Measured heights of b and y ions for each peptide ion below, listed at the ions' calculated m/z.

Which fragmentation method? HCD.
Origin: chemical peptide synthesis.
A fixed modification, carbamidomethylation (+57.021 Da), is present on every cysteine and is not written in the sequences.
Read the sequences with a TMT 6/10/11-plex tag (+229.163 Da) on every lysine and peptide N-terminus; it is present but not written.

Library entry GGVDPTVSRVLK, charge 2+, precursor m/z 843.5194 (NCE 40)
	287.192 <6.0> [b1]
	344.213 <15.0> [b2]
	376.276 <23.0> [y1]
	443.282 <14.0> [b3]
	465.819 <2.0> [y6++]
	489.360 <14.0> [y2]
	549.809 <3.0> [b9++]
	558.308 <98.0> [b4]
	564.869 <86.0> [y8++]
	588.428 <13.0> [y3]
	599.343 <1.0> [b10++]
	655.885 <1.0> [b11++]
	744.529 <2.0> [y4]
	756.409 <7.0> [b6]
	831.561 <5.0> [y5]
	855.477 <4.0> [b7]
	930.630 <3.0> [y6]
	942.509 <2.0> [b8]
	1031.677 <2.0> [y7]
	1098.610 <1.0> [b9]
	1128.730 <100.0> [y8]
	1243.757 <3.0> [y9]
	1399.847 <2.0> [y11]

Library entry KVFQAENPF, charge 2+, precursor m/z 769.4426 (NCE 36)
	166.086 <4.0> [y1]
	263.139 <100.0> [y2]
	377.182 <7.0> [y3]
	481.315 <59.0> [b4++]
	516.834 <49.0> [b5++]
	581.355 <81.0> [b6++]
	587.428 <37.0> [b1]
	638.377 <69.0> [b7++]
	686.497 <29.0> [b2]
	686.903 <11.0> [b8++]
	833.565 <26.0> [b3]
	961.624 <43.0> [b4]
	1032.661 <27.0> [b5]
	1161.703 <36.0> [b6]
	1275.746 <45.0> [b7]

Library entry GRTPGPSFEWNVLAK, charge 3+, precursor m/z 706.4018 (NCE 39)
	222.150 <9.0> [b2++]
	272.674 <5.0> [b3++]
	287.192 <3.0> [b1]
	349.711 <7.0> [b5++]
	376.276 <72.0> [y1]
	398.237 <4.0> [b6++]
	441.753 <11.0> [b7++]
	443.293 <8.0> [b2]
	447.313 <100.0> [y2]
	515.288 <9.0> [b8++]
	560.397 <75.0> [y3]
	579.809 <52.0> [b9++]
	659.465 <17.0> [y4]
	672.849 <14.0> [b10++]
	698.415 <2.0> [b5]
	729.870 <40.0> [b11++]
	773.508 <13.0> [y5]
	779.404 <9.0> [b12++]
	835.946 <3.0> [b13++]
	871.465 <1.0> [b14++]
	882.500 <2.0> [b7]
	959.588 <5.0> [y6]

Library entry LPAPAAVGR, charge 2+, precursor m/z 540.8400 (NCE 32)
	175.119 <5.0> [y1]
	285.672 <2.0> [y6++]
	343.254 <49.0> [b1]
	511.344 <7.0> [b3]
	570.336 <7.0> [y6]
	641.373 <2.0> [y7]
	679.434 <5.0> [b5]
	738.426 <100.0> [y8]
	750.471 <10.0> [b6]
	849.540 <3.0> [b7]
	906.561 <3.0> [b8]

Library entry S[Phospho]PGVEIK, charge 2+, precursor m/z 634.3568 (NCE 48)
	376.276 <100.0> [y1]
	397.169 <28.0> [b1]
	489.360 <48.0> [y2]
	494.221 <7.0> [b2]
	551.243 <2.0> [b3]
	618.402 <31.0> [y3]
	650.311 <2.0> [b4]
	717.471 <8.0> [y4]
	774.492 <11.0> [y5]
	871.545 <18.0> [y6]

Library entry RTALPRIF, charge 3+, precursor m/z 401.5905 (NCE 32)
	166.086 <16.0> [y1]
	193.639 <12.0> [b1++]
	244.163 <5.0> [b2++]
	266.666 <7.0> [y4++]
	279.170 <4.0> [y2]
	279.682 <7.0> [b3++]
	336.224 <30.0> [b4++]
	384.750 <5.0> [b5++]
	435.271 <4.0> [y3]
	462.801 <2.0> [b6++]
	532.324 <100.0> [y4]
	558.356 <2.0> [b3]
	645.408 <13.0> [y5]
	671.440 <7.0> [b4]
	716.445 <14.0> [y6]
	817.493 <9.0> [y7]